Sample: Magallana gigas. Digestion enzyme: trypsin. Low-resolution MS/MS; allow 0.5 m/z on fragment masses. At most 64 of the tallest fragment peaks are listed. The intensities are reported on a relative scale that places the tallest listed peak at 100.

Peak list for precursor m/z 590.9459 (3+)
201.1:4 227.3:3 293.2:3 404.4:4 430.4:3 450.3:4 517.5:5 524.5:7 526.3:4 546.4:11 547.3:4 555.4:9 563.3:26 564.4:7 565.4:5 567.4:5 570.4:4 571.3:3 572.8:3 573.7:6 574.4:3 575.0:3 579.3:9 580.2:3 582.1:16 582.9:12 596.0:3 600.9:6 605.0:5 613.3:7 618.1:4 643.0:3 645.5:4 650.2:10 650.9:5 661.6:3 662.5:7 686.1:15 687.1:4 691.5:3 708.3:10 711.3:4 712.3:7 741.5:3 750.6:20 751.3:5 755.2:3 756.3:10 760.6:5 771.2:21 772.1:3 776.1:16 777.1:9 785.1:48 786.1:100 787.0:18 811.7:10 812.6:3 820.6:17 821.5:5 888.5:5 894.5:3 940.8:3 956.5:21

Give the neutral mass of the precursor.
Subtract 1.00728 from the m/z and multiply the result by 3: 1769.816 Da.

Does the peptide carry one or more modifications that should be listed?
No modification to report.

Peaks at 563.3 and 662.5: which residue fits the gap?
A gap of 99.2 fits valine (V), residue mass 99.1.

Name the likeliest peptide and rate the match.
1. MAFDKDGENTVISESK | 0.99

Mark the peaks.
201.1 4 ?
227.3 3 ?
293.2 3 ?
404.4 4 ?
430.4 3 ?
450.3 4 y4
517.5 5 ?
524.5 7 ?
526.3 4 ?
546.4 11 ?
547.3 4 ?
555.4 9 b10^2
563.3 26 y5
564.4 7 y5 13C
565.4 5 ?
567.4 5 ?
570.4 4 ?
571.3 3 ?
572.8 3 ?
573.7 6 ?
574.4 3 ?
575.0 3 ?
579.3 9 ?
580.2 3 ?
582.1 16 ?
582.9 12 ?
596.0 3 ?
600.9 6 ?
605.0 5 ?
613.3 7 ?
618.1 4 ?
643.0 3 ?
645.5 4 ?
650.2 10 ?
650.9 5 ?
661.6 3 ?
662.5 7 y6
686.1 15 ?
687.1 4 ?
691.5 3 ?
708.3 10 b6
711.3 4 ?
712.3 7 ?
741.5 3 ?
750.6 20 ?
751.3 5 ?
755.2 3 ?
756.3 10 ?
760.6 5 ?
771.2 21 ?
772.1 3 ?
776.1 16 y14-H2O^2
777.1 9 ?
785.1 48 y14^2
786.1 100 ?
787.0 18 ?
811.7 10 y15-H2O^2
812.6 3 ?
820.6 17 y15^2
821.5 5 ?
888.5 5 ?
894.5 3 b8
940.8 3 ?
956.5 21 ?

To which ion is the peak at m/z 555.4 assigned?
The ion at m/z 555.4 is b10^2, corresponding to the first 10 residues (MAFDKDGENT), charge 2+.

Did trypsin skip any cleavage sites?
The number of missed sites is 1: after K5.

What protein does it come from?
Beta-chimaerin (CGI_10028461, K1RDE8), residues 339 to 354 (shared; other genes: 3).